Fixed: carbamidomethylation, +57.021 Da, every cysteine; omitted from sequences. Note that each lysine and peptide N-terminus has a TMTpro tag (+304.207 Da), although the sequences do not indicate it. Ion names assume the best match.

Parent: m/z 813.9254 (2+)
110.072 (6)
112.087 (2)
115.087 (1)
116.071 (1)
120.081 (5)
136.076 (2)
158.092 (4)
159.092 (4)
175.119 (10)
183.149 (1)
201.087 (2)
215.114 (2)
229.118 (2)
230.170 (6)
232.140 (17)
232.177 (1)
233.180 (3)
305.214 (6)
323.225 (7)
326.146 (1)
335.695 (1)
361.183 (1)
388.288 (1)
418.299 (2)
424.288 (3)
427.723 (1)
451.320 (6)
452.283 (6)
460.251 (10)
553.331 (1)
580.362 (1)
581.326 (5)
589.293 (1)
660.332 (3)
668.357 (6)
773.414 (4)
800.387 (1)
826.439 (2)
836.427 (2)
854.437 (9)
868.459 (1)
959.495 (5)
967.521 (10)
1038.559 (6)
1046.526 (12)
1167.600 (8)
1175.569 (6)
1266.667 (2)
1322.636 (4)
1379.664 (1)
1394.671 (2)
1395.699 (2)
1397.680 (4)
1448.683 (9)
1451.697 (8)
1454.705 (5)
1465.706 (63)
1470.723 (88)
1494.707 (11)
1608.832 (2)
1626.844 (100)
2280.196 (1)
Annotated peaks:
- imm(R-NH3), 112.09
- imm(F), 120.08
- y1-NH3, 158.09
- imm(W), 159.09
- y1, 175.12
- y2-NH3, 215.11
- y2, 232.14
- cleaved tag, 305.21
- y3, 361.18
- a1, 424.29
- b1, 452.28
- y4, 460.25
- a2, 553.33
- b2, 581.33
- y5, 589.29
- y6, 660.33
- b3, 668.36
- y7, 773.41
- a4, 826.44
- b4-H2O, 836.43
- b4, 854.44
- y8, 959.50
- b5, 967.52
- b6, 1038.56
- y9, 1046.53
- b7, 1167.60
- y10, 1175.57
- b8, 1266.67
- b9, 1395.70
- parent, 1626.84
Suggested sequence: FESWLAEVEGR
Assignment confidence: 99%
Close rivals: -
Chemical formula: C68[13C]7H112N16[15N]2O22
Precursor error: -0.7 ppm
Bonds covered: 10 of 10
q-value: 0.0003
Protein: Formin-binding protein 1 isoform X1 (FNBP1, A0A9F5IHB8)
Organism: Python bivittatus
Stretches of unproven order: none

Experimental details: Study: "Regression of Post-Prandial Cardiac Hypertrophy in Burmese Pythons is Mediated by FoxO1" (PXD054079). The sample material stems from Python bivittatus. For digestion, trypsin was used. What were the spectra measured on? Q Exactive HF-X. Peaks come from MaxQuant's processed lists, in which most multiply charged fragments are given as 1+.